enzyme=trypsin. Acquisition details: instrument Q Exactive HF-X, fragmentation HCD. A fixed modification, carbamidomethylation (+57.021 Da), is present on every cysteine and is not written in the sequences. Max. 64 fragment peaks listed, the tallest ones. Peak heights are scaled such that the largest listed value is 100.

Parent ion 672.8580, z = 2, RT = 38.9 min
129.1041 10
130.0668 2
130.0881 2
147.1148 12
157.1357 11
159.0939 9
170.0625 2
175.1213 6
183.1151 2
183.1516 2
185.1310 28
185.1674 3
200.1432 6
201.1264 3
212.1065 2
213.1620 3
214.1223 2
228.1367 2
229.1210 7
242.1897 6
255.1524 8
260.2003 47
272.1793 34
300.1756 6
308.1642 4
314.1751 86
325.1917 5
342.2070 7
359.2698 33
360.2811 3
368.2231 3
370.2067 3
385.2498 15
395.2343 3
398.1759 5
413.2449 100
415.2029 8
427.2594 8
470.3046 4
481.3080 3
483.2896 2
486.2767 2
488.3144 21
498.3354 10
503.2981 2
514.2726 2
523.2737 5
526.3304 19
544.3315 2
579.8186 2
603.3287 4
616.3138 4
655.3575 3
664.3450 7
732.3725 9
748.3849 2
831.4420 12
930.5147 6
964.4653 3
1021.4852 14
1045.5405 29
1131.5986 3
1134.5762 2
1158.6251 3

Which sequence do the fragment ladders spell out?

Precursor (2+) at m/z 672.8580: neutral mass 1343.701 Da.

y ladder as read from the C-terminus, with water plus a proton (19.018) as the base:
y1 175.1213: +156.1035 = R
y 603.3287: +428.2074 = residues left unassigned
y 732.3725: +129.0438 = E
y 831.4420: +99.0695 = V
y 930.5147: +99.0727 = V
y 1045.5405: +115.0258 = D
y 1158.6251: +113.0846 = L/I
From the last y ion to the intact peptide (MH+): 186.08 = W

b ladder as read from the N-terminus, with a proton (1.007) as the base:
b2 300.1756: +299.1683 = a gap consistent with L/I + W
b3 415.2029: +115.0273 = D
b4 514.2726: +99.0697 = V

The steps fix WLDVVE(428.2074 Da)R, where a mass stands for residues that they leave open. Each L may be isoleucine.

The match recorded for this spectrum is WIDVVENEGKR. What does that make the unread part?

428.2074 = NEGK (calculated 428.202)
Calculated mass 1343.683 Da; observed 1343.701 Da.

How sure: high
Annotated peaks: {"314.1751": "int(DVV)", "272.1793": "a2+", "1045.5405": "y9+", "831.4420": "y7+", "159.0939": "immonium W", "732.3725": "y6+", "427.2594": "int(IDVV)", "415.2029": "b3+", "664.3450": "precursor-NH3++", "175.1213": "y1+", "300.1756": "b2+", "930.5147": "y8+", "523.2737": "y9++", "603.3287": "y5+", "1158.6251": "y10+", "514.2726": "b4+", "579.8186": "y10++", "486.2767": "a4+"}
Likely also present: NPIGSENMSGLAR (2+), giving b2+ 212.1065, b3+ 325.1917, y5+ 503.2981, y7+ 748.3849, y9+ 964.4653, y10+ 1021.4852, y11+ 1134.5762